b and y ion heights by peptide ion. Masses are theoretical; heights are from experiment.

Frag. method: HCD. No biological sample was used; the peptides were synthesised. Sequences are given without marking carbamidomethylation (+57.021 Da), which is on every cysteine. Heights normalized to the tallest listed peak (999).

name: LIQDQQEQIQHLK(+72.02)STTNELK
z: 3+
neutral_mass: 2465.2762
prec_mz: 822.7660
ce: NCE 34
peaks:
147.113:999 = y1 / 227.175:726 = b2 / 260.197:758 = y2 / 355.234:295 = b3 / 389.239:118 = y3 /
470.261:115 = b4 / 503.282:194 = y4 / 604.330:281 = y5 / 621.838:363 = y10^2 / 685.867:139 = y11^2 /
705.378:376 = y6 / 742.409:117 = y12^2 / 792.410:932 = y7 / 806.439:126 = y13^2 / 870.960:470 = y14^2 /
934.989:269 = y15^2 / 983.479:235 = b8 / 992.526:855 = y8 / 999.019:205 = y16^2 / 1056.532:738 = y17^2 /
1104.051:247 = b18^2 / 1105.610:648 = y9 / 1120.561:275 = y18^2 / 1224.622:115 = b10 / 1242.669:832 = y10 /
1361.681:110 = b11 / 1370.727:433 = y11 / 1483.812:215 = y12 / 1740.913:113 = y14

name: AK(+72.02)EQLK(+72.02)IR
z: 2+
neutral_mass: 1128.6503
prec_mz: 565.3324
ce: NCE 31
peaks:
175.119:188 = y1 / 272.160:541 = b2 / 288.203:169 = y2 / 301.205:2 = y4^2 / 401.203:119 = b3 /
478.277:9 = b7^2 / 488.319:230 = y3 / 529.262:35 = b4 / 529.814:79 = y7^2 / 601.403:200 = y4 /
642.346:49 = b5 / 729.462:319 = y5 / 858.504:999 = y6 / 955.546:1 = b7 / 1058.620:15 = y7

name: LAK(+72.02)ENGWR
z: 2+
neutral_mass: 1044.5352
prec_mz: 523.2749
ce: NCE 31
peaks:
175.119:212 = y1 / 185.128:383 = b2 / 331.156:36 = y5^2 / 361.198:35 = y2 / 385.245:298 = b3 /
418.220:194 = y3 / 431.214:523 = y6^2 / 466.733:183 = y7^2 / 514.287:73 = b4 / 532.263:562 = y4 /
628.330:29 = b5 / 661.305:999 = y5 / 685.352:6 = b6 / 861.421:900 = y6 / 932.458:710 = y7

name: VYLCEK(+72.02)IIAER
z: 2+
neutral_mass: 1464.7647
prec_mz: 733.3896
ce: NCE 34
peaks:
175.119:999 = y1 / 263.139:400 = b2 / 304.162:118 = y2 / 375.199:273 = y3 / 401.245:57 = y6^2 /
488.283:253 = y4 / 601.367:127 = y5 / 801.483:300 = y6 / 930.525:207 = y7

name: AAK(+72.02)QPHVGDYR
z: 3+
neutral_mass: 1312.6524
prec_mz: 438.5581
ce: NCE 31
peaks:
143.081:349 = b2 / 175.119:90 = y1 / 305.153:1 = y5^2 / 338.182:999 = y2 / 343.198:123 = b3 /
353.188:36 = b6^2 / 373.683:123 = y6^2 / 422.209:307 = y7^2 / 431.233:3 = b8^2 / 471.256:8 = b4 /
486.238:39 = y8^2 / 510.231:178 = y4 / 586.296:210 = y9^2 / 609.299:186 = y5 / 621.815:154 = y10^2 /
705.368:34 = b6 / 746.358:70 = y6 / 843.411:625 = y7 / 971.469:27 = y8 / 1171.585:2 = y9

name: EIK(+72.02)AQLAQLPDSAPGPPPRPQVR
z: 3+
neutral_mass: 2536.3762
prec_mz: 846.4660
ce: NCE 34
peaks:
175.119:337 = y1 / 243.134:54 = b2 / 274.187:46 = y2 / 443.250:177 = b3 / 499.299:73 = y4 /
502.293:26 = y9^2 / 550.820:197 = y10^2 / 586.338:74 = y11^2 / 629.854:999 = y12^2 / 642.346:32 = b5 /
687.368:65 = y13^2 / 735.894:818 = y14^2 / 755.430:54 = b6 / 792.436:333 = y15^2 / 796.420:22 = b15^2 /
856.466:373 = y16^2 / 891.984:983 = y17^2 / 946.558:34 = y8 / 948.526:665 = y18^2 / 1012.555:455 = y19^2 /
1020.050:51 = b19^2 / 1048.074:876 = y20^2 / 1100.632:64 = y10 / 1148.132:277 = y21^2

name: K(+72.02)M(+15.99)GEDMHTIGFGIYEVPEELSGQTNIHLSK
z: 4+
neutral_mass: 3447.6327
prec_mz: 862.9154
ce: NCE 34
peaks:
147.113:660 = y1 / 234.145:270 = y2 / 347.229:335 = y3 / 348.159:313 = b2 / 484.288:347 = y4 /
518.270:999 = y14^3 / 597.372:232 = y5 / 668.289:257 = b11^2 / 696.800:558 = b12^2 / 753.342:288 = b13^2 /
834.873:370 = b14^2 / 899.395:358 = b15^2 / 997.543:550 = y9 / 1084.575:930 = y10 / 1392.592:296 = b12 /
1552.797:866 = y14

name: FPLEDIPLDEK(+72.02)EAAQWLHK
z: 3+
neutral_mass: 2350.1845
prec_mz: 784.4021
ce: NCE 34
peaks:
147.113:121 = y1 / 245.128:90 = b2 / 284.172:272 = y2 / 358.213:71 = b3 / 397.256:88 = y3 /
427.238:32 = y7^2 / 487.255:66 = b4 / 583.335:138 = y4 / 591.817:67 = y9^2 / 602.282:114 = b5 /
656.338:46 = y10^2 / 711.394:118 = y5 / 715.366:362 = b6 / 782.431:230 = y6 / 785.388:999 = b13^2 /
818.920:180 = y13^2 / 853.468:286 = y7 / 875.462:65 = y14^2 / 925.503:39 = b8 / 982.510:319 = y8 /
1040.530:95 = b9 / 1169.573:89 = b10 / 1182.627:102 = y9 / 1426.696:55 = y11 / 1636.833:83 = y13

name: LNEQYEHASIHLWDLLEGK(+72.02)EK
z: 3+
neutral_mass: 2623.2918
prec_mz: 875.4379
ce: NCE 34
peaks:
147.113:284 = y1 / 228.134:580 = b2 / 276.155:188 = y2 / 357.177:645 = b3 / 476.271:136 = y3 /
485.235:135 = b4 / 493.222:43 = b8^2 / 533.293:882 = y4 / 661.810:365 = b11^2 / 662.336:557 = y5 /
718.352:174 = b12^2 / 720.380:141 = y11^2 / 775.420:391 = y6 / 855.957:149 = y14^2 / 868.905:344 = b14^2 /
888.504:584 = y7 / 924.486:241 = y15^2 / 985.437:205 = b8 / 989.007:107 = y16^2 / 1003.531:775 = y8 /
1070.539:168 = y17^2 / 1072.469:288 = b9 / 1075.021:60 = b18^2 / 1185.553:351 = b10 / 1189.610:999 = y9 /
1302.694:492 = y10 / 1322.612:124 = b11 / 1439.753:255 = y11 / 1639.869:111 = y13 / 1710.906:54 = y14